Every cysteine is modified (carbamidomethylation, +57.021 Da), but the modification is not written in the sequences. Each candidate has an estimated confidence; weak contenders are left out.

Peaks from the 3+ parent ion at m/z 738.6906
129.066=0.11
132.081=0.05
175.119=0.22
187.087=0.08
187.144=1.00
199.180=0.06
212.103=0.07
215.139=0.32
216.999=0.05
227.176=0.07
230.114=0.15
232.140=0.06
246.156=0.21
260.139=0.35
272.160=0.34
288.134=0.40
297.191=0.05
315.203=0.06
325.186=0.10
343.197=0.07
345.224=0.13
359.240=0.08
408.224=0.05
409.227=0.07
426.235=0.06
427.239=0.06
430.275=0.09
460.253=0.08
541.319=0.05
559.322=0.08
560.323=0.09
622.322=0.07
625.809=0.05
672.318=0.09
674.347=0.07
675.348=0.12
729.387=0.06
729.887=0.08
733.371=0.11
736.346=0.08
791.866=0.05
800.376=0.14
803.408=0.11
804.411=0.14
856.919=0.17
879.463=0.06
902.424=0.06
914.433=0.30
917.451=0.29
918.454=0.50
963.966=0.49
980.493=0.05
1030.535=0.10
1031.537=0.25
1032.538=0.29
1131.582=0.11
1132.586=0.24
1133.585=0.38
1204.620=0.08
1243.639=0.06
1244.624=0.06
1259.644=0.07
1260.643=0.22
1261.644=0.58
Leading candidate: TWVDLQQGSQDRQPDDAVR (near certain, 98%)
PTMs: none
Molecular formula: C92H144N30O34
Precursor error: +1.7 ppm
Share of listed intensity explained: 22%
Cleavages seen: 7 of 18
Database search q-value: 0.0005
From protein: Transcriptional effector CCR4-related protein (A0A0F7SXL0)
Position in protein: 70-88
Protein's organism: Phaffia rhodozyma
Ion assignments: 175.119 y1 | 260.139 a2 | 288.134 b2 | 345.224 y3 | 460.253 y4 | 736.346 y13^2+ | 791.866 y14-NH3^2+ | 856.919 y15^2+ | 914.433 y16^2+ | 963.966 y17^2+

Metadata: The sample was prepared from Phaffia rhodozyma. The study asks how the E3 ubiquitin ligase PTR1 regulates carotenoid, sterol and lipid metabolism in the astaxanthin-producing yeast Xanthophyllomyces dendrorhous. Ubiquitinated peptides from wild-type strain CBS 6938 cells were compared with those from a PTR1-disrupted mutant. Recorded for this sample: strain: CBS 6938; material: cells; time: 12 h culture; extract: K-ε-GG ubiquitin remnant peptide enrichment. Proteins were cut into peptides with trypsin. Instrument: Q Exactive HF-X, HCD.